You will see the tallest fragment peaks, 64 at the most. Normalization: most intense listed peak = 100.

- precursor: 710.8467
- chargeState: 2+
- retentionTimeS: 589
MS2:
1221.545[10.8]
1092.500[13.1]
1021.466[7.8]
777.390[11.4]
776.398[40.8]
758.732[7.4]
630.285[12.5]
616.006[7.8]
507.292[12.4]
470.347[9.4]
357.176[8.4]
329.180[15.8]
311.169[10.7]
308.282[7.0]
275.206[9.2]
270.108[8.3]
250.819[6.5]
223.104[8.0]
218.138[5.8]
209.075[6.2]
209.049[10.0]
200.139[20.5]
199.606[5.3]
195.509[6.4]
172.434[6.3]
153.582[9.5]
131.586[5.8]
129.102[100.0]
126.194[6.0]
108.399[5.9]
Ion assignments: y1-H2O 129.102; y7 776.398; b2 200.139; b3 329.180; y10 1092.500; int(PGDTMK) 630.285; y4 507.292; y11 1221.545; b3-H2O 311.169; y2 275.206; int(PGD) 270.108; y9 1021.466
Ranking:
1. AKEANMPGDTMKK (0.99)
Modifications: none
Theoretical neutral mass: 1419.6850 Da
Precursor error: -4.3 ppm
Share of listed intensity explained: 66%
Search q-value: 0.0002
From protein: Probable transcriptional regulatory protein NITMOv2_0348 (NITMOv2_0348, A0A0K2G732)
Protein positions: 55-67
Organism: Nitrospira moscoviensis
Stretches of unproven order: A1-K2, N5-M6, P7-D9, T10-M11

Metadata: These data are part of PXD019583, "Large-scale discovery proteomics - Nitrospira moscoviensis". The analysed material came from Nitrospira moscoviensis. Recorded for this sample: run type: fraction series; strain: M-1; genome: NZ_CP011801.1; material: cells; medium: NOB mineral salts medium with nitrite; setting: membrane bioreactor, steady state; extract: soluble protein fraction, high pH reversed-phase fractionated; fraction: high pH fraction 2. Proteins were digested with trypsin. Recorded on Q Exactive.